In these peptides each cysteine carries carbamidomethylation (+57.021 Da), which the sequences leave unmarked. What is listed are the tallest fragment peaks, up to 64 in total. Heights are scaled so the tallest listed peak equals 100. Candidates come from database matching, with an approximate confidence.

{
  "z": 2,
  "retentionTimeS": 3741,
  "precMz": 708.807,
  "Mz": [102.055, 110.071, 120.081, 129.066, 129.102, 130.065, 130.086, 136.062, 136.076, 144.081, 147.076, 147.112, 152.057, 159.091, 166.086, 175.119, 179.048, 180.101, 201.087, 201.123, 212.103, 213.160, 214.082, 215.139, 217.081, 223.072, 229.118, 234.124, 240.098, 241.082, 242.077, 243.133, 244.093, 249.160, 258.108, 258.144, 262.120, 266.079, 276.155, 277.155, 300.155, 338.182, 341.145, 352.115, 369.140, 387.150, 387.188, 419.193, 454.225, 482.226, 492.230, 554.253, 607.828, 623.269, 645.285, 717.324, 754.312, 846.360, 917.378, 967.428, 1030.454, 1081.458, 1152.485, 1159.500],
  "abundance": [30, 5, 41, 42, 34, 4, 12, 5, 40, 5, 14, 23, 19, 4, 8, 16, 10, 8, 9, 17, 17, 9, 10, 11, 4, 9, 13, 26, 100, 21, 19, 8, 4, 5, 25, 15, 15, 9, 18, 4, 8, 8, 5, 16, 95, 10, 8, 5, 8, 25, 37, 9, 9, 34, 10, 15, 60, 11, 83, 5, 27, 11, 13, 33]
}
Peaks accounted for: {"147.112": "y1", "276.155": "y2", "492.230": "y4", "623.269": "y5", "754.312": "y6", "917.378": "y7", "1030.454": "y8", "1159.500": "y9", "258.108": "b2", "387.150": "b3", "129.102": "y1-H2O", "130.086": "y1-NH3", "258.144": "y2-H2O", "387.188": "y3-H2O", "240.098": "b2-H2O", "241.082": "b2-NH3", "369.140": "b3-H2O", "482.226": "b4-H2O", "645.285": "b5-H2O", "102.055": "a1", "215.139": "int EL-CO", "217.081": "int SE", "243.133": "int EL", "249.160": "int LY-CO", "277.155": "int LY", "136.076": "immonium Y"}
Proposed peptide: EQELYMMSEEK
Match confidence: 0.99
Modifications: none | Molecular formula: C59H93N13O23S2 | Backbone bonds with an ion: 8 of 10 | Residues whose order the peaks leave open: E1-Q2, S8-E9

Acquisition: Sample origin: Homo sapiens. Experimental condition: material: peripheral blood mononuclear cell nuclear extract; treatment: none (nuclear proteome); extract: nuclear extract, FASP digest; method: label-free, SAX fractionation; fraction: SAX pH 3. Precursors were fragmented using HCD.